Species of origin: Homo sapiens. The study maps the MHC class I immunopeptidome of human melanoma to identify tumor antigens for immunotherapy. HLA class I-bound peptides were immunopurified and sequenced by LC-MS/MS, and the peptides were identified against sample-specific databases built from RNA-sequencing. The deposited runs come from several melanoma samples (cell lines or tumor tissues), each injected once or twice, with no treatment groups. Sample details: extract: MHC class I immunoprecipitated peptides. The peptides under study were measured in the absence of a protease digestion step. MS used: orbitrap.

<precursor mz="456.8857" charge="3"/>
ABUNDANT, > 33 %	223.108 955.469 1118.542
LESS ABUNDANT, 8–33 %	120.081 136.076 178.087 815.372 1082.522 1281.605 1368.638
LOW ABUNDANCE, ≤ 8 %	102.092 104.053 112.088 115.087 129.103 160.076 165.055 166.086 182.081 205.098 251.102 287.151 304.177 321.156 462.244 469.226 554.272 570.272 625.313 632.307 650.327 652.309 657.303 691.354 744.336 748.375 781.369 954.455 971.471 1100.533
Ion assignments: y1 at 182.081; y3 at 469.226; y4 at 570.272; y5 at 657.303; y6 at 744.336; y7 at 815.372; y8 at 971.471; y9 at 1118.542; y10 at 1281.605; b2 at 251.102; b4 at 554.272; b5 at 625.313; y2-NH3 at 321.156; y8-NH3 at 954.455; y9-H2O at 1100.533; y10-H2O^2 at 632.307; b7-H2O at 781.369; a2 at 223.108; p at 1368.638; internal FR at 304.177; internal FRAS at 462.244; imm M at 104.053; imm R-NH3 at 112.088; imm F at 120.081; imm Y at 136.076
Top hit: SYFRASSTMRY
Posterior probability: 0.99
Mods: none
Chemical formula: C60H89N17O18S
Monoisotopic mass: 1367.6292 Da
Share of listed intensity explained: 79%
Bond coverage: 9 of 10
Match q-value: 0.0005
Source protein: Fatty acyl-CoA reductase 1 (FAR1, Q8WVX9)
Protein positions: 505-515
Taxon: Homo sapiens